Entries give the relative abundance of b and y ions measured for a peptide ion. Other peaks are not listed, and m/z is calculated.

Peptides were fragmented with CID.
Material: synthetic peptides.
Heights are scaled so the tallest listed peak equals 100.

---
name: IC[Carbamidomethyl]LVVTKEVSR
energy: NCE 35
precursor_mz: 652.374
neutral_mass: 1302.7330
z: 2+
ms2:
  262.15: 6  # y2
  274.12: 37  # b2
  360.21: 2  # y6^2+
  361.22: 12  # y3
  387.21: 35  # b3
  407.75: 3  # b7^2+
  409.74: 3  # y7^2+
  459.27: 14  # y8^2+
  472.27: 15  # b8^2+
  486.27: 26  # b4
  490.26: 23  # y4
  515.82: 22  # y9^2+
  521.80: 3  # b9^2+
  565.32: 6  # b10^2+
  585.34: 14  # b5
  595.83: 38  # y10^2+
  618.36: 25  # y5
  686.39: 3  # b6
  719.40: 78  # y6
  814.49: 3  # b7
  818.47: 100  # y7
  917.54: 62  # y8
  943.53: 9  # b8
  1030.63: 63  # y9
  1042.60: 8  # b9
  1129.63: 5  # b10
  1190.66: 3  # y10

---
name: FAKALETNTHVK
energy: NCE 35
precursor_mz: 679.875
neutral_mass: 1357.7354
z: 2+
ms2:
  347.21: 11  # b3
  418.24: 24  # b4
  438.23: 3  # b8^2+
  484.29: 5  # y4
  506.77: 5  # y9^2+
  531.33: 21  # b5
  557.29: 29  # b10^2+
  570.82: 100  # y10^2+
  598.33: 18  # y5
  606.82: 45  # b11^2+
  660.37: 21  # b6
  699.38: 34  # y6
  761.42: 8  # b7
  828.42: 58  # y7
  875.46: 5  # b8
  941.51: 61  # y8
  976.51: 5  # b9
  1012.54: 68  # y9
  1113.57: 8  # b10
  1140.64: 5  # y10
  1211.67: 5  # y11
  1212.64: 16  # b11

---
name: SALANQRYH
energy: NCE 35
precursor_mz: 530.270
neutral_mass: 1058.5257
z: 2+
ms2:
  156.08: 14  # y1
  159.08: 2  # b2
  272.16: 20  # b3
  302.15: 1  # y4^2+
  319.14: 9  # y2
  343.20: 9  # b4
  359.17: 7  # y5^2+
  371.20: 3  # b7^2+
  394.69: 27  # y6^2+
  451.24: 72  # y7^2+
  452.74: 12  # b8^2+
  457.24: 6  # b5
  475.24: 18  # y3
  486.75: 38  # y8^2+
  585.30: 5  # b6
  603.30: 19  # y4
  717.34: 100  # y5
  741.40: 12  # b7
  788.38: 42  # y6
  901.46: 6  # y7
  904.46: 46  # b8

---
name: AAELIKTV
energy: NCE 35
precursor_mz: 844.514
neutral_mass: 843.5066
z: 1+
ms2:
  272.12: 9  # b3
  347.23: 17  # y3
  385.21: 52  # b4
  460.31: 7  # y4
  498.29: 66  # b5
  573.40: 6  # y5
  626.39: 12  # b6
  702.44: 4  # y6
  727.43: 100  # b7

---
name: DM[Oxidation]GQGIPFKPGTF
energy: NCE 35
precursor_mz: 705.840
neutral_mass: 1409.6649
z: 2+
ms2:
  263.07: 1  # b2
  421.21: 9  # y4
  448.15: 3  # b4
  453.76: 1  # y8^2+
  505.17: 2  # b5
  549.30: 7  # y5
  618.26: 54  # b6
  623.30: 4  # b12^2+
  648.33: 2  # y12^2+
  696.37: 4  # y6
  793.42: 100  # y7
  862.38: 5  # b8
  906.51: 2  # y8
  963.53: 7  # y9
  990.47: 8  # b9
  1148.61: 2  # y11